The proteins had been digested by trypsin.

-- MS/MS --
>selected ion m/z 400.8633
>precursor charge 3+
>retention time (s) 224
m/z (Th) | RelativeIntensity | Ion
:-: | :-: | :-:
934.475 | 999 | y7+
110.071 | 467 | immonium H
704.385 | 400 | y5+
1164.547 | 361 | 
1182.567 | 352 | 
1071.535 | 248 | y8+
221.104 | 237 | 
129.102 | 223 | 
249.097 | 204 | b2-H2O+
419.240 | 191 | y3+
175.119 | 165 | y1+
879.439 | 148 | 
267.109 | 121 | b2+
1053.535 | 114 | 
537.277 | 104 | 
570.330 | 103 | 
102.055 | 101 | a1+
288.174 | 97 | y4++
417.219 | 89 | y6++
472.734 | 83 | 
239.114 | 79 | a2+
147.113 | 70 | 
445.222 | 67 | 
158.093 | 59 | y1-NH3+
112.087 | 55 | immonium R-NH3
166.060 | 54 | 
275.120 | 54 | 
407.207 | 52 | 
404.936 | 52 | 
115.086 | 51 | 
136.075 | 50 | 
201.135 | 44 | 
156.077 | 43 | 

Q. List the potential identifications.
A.
#1 EHTEERPFR (prob. 0.99)

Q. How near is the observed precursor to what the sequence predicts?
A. m/z (calc) = 400.8634; error = -0.2 ppm.

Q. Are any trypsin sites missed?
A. No missed cleavages.